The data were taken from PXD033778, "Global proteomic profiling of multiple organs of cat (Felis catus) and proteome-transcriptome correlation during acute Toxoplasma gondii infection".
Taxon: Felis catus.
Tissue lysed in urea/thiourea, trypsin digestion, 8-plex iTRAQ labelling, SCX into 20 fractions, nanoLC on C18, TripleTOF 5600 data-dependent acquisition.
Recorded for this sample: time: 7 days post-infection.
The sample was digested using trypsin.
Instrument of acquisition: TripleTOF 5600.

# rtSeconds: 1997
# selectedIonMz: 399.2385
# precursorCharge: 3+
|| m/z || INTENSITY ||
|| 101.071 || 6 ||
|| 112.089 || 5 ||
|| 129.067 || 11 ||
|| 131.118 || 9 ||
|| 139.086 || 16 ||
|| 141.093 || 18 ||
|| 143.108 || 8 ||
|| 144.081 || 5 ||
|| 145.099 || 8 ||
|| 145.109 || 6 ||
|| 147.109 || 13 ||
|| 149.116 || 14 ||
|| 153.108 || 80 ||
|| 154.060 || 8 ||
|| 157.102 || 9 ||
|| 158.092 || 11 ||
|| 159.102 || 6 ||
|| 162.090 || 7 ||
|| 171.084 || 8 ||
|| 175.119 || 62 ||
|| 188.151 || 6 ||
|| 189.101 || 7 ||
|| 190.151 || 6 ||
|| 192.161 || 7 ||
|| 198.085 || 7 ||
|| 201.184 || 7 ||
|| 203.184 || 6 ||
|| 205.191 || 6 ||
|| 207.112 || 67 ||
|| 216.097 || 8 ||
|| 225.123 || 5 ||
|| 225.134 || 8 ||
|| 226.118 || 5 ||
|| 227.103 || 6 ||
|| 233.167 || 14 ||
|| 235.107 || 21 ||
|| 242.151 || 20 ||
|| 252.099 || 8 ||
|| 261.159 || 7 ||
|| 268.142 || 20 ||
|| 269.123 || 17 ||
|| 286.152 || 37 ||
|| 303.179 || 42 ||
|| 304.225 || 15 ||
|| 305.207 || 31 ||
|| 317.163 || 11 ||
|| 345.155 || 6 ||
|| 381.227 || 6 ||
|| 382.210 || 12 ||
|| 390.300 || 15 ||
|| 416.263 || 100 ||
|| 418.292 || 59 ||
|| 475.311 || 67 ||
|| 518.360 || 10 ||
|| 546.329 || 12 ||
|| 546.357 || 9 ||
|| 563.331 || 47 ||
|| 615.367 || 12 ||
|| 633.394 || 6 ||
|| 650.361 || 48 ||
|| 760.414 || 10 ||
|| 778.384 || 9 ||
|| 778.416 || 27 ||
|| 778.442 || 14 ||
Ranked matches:
- [+304.2054]-IGASFLQR, probability 0.99
Monoisotopic mass: 1194.7028 Da | Intensity explained: 62% | Bond coverage: 7 of 7 | Source protein: Aspartate aminotransferase (GOT2, A0ABI7W0V2) | Organism: Felis catus | Measured neutral mass: 1194.694 Da | Residues whose order the peaks leave open: none
Assigned peaks: 175.12 = y1, 303.18 = y2, 416.26 = y3, 563.33 = y4, 650.36 = y5, 778.42 = y7, 418.29 = b1, 475.31 = b2, 546.36 = b3, 633.39 = b4, 158.09 = y1-NH3, 286.15 = y2-NH3, 760.41 = y7-H2O, 615.37 = b4-H2O, 390.30 = a1, 518.36 = a3, 129.07 = internal GA, 198.09 = internal GAS-H2O, 207.11 = internal SF-CO, 216.10 = internal GAS, 233.17 = internal FL-CO, 235.11 = internal SF, 242.15 = internal LQ, 261.16 = internal FL, 101.07 = immonium Q, 112.09 = immonium R-NH3